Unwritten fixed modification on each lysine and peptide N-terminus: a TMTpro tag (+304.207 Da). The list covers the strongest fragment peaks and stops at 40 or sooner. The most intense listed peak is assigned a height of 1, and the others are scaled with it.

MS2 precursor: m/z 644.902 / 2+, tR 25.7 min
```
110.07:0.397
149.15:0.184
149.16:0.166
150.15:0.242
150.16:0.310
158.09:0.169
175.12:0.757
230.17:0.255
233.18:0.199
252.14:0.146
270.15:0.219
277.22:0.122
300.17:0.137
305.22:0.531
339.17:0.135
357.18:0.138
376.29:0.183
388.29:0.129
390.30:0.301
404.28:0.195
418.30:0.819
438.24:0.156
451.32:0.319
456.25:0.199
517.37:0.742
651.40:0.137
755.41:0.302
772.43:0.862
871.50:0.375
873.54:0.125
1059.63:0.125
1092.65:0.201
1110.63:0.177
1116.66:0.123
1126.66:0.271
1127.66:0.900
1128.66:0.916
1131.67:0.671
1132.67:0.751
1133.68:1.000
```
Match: LVPATSVAAR (0.90)
Modified residues: only the fixed ones; Monoisotopic mass: 1287.7835 Da; Backbone bonds with an ion: 4 of 9
Explained peaks: y_1 +R 175.12; y_8 772.43; y_9 +V 871.50; b_1 +L 418.30; b_2 +V 517.37; b_6 873.54; y_1-NH3 158.09; y_3-NH3 300.17; y_8-NH3 755.41; a_1 390.30; int(PAT-H2O) 252.14; int(PAT) 270.15; int(PATS) 357.18; int(PATSV) 456.25; cleaved tag 305.22

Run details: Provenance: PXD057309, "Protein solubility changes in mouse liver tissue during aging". The sample was sourced from Mus musculus. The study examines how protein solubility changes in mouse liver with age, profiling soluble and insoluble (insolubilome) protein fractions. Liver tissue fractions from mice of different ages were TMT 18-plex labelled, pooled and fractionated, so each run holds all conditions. Recorded for this sample: run type: fraction series; material: liver; fraction: 48. The peptides result from digestion with trypsin. Spectra were acquired by HCD fragmentation; the instrument was Orbitrap Exploris 480.